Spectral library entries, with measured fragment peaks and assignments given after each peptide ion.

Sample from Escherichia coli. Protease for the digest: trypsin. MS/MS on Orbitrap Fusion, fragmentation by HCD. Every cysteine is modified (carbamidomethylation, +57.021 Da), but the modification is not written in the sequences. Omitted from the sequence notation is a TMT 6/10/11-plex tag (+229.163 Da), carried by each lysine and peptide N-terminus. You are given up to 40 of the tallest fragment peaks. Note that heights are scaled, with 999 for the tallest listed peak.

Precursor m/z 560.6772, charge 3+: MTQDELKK
159.139 30
176.166 33
188.166 20
230.176 171
333.222 25 a1
361.217 44 b1
376.282 63 y1
423.819 46 y3^2+
462.265 15 b2
488.340 152 y4^2+
545.854 17 y5^2+
546.002 22
554.673 29 precursor-H2O^3+
575.414 23
590.323 13 b3
609.883 23 y6^2+
652.874 32 b7^2+
660.407 91 y7^2+
661.879 44
682.379 27
688.498 21
705.350 90 b4
725.927 87
739.433 16
752.439 37
752.933 91
760.944 34
761.445 999
775.442 20
817.541 42
834.393 33 b5
932.567 13
947.476 16 b6
961.583 17
1146.607 25
1161.672 34
1292.713 31
1345.739 13
1346.726 31
1363.750 180
Est. probability: 99%

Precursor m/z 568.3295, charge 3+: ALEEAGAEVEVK
110.071 167
120.081 386
171.112 102
181.611 176
183.112 147
199.107 103
201.086 100 int. EA
201.123 132 int. EV-CO
229.118 132 int. EV
230.176 495
248.187 224
304.692 255
343.260 159
347.237 172
372.213 167
376.281 999 y1
400.724 158
425.755 98
475.350 718 y2
480.319 123
523.350 258
543.339 186 b3
573.350 134
575.348 105
576.351 126
577.348 138
586.382 113 y3-H2O
604.392 713 y3
608.377 99
672.382 448 b4
677.351 116
678.354 190
693.456 104
703.460 238 y4
743.419 246 b5
772.452 172
800.440 661 b6
871.477 357 b7
907.467 127
1000.519 524 b8
Est. probability: 99%

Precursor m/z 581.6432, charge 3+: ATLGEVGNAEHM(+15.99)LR
110.071 44 imm(H)
172.072 36 int. GN
175.119 75 y1
187.071 63 int. GE
230.177 45
254.653 88 y4-CH4SO^2+
286.652 64 y4^2+
288.203 53 y2
301.214 67
354.693 35 y6-CH4SO^2+
371.240 84 y3-CH4SO
386.692 44 y6^2+
402.261 171
435.238 55 y3
440.225 53 y8-CH4SO^2+
472.224 53 y8^2+
487.351 39
508.299 211 y4-CH4SO
515.345 203
521.793 47
554.635 42
560.310 36 precursor-CH4SO^3+
572.297 135 y4
572.367 404
637.341 146 y5-CH4SO
673.414 212
701.338 84 y5
701.409 999 b5
708.379 137 y6-CH4SO
772.377 66 y6
772.483 33
800.477 105 b6
822.421 100 y7-CH4SO
857.498 153 b7
862.416 81
879.442 300 y8-CH4SO
886.419 42 y7
943.441 107 y8
971.541 56 b8
978.511 45 y9-CH4SO
Est. probability: 99%

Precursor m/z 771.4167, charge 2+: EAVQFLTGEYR
110.071 55
120.081 93 imm(F)
136.075 74 imm(Y)
175.119 172 y1
176.165 54
181.604 82
181.611 297
188.166 63
230.176 416
241.082 96
248.187 58
259.092 63
321.155 51 y2-NH3
331.224 100 a1
338.182 225 y2
359.218 126 b1
376.281 100
430.256 142 b2
529.324 99 b3
586.419 56
657.382 75 b4
658.386 102
678.354 87
679.355 114
763.412 59
778.423 76
804.450 54 b5
805.454 100
886.445 49
908.469 74
1015.509 72
1036.510 54
1037.511 88
1114.577 65
1184.611 50
1185.613 129
1314.653 80
1368.671 86
1384.690 141
1385.692 999
Est. probability: 99%